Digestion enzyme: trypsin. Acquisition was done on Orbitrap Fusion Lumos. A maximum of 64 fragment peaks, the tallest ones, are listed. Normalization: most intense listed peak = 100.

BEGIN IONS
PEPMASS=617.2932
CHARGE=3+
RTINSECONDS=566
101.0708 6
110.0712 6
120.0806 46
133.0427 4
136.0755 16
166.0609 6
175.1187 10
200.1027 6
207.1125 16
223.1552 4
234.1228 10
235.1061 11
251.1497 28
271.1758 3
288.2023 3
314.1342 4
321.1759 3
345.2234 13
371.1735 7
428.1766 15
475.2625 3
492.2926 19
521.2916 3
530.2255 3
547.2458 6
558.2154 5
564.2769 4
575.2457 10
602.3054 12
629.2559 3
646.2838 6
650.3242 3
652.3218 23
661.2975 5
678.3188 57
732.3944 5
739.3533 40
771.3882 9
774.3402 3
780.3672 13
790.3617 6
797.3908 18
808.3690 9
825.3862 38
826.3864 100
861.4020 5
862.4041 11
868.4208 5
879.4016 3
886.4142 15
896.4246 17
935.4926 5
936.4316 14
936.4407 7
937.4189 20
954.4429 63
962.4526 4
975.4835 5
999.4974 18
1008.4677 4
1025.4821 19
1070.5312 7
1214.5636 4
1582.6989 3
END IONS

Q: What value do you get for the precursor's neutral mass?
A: The neutral mass is 1848.858 Da, from (m/z − 1.00728) × 3.

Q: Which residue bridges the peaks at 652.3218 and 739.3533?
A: The gap is 87.0315, which matches serine (S), residue mass 87.0320.

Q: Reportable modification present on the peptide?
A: Yes, the peptide has carbamidomethylation on C12.

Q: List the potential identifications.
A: LHPTDNFAQSSC(cam)FGLR
Confidence: almost certain

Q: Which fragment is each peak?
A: imm. Q = 101.0708 | imm. H = 110.0712 | imm. F = 120.0806 | imm. C(cam) = 133.0427 | y1 = 175.1187 | int AQ = 200.1027 | a2 = 223.1552 | b2 = 251.1497 | y2-NH3 = 271.1758 | y2 = 288.2023 | int PTD = 314.1342 | y3 = 345.2234 | int PTDN = 428.1766 | y4-NH3 = 475.2625 | y4 = 492.2926 | b5 = 564.2769 | int PTDNF = 575.2457 | int PTDNFA = 646.2838 | a6 = 650.3242 | y5 = 652.3218 | b6-NH3 = 661.2975 | b6 = 678.3188 | y6 = 739.3533 | a7 = 797.3908 | b7 = 825.3862 | y7 = 826.3864 | b8-NH3 = 879.4016 | b8 = 896.4246 | y8-H2O = 936.4316 | y8-NH3 = 937.4189 | y8 = 954.4429 | y9 = 1025.4821 | y14-NH3 = 1582.6989

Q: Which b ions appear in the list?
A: b2, b5, b6, b7 and b8.

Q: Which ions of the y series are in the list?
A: y1, y2, y3, y4, y5, y6, y7, y8 and y9.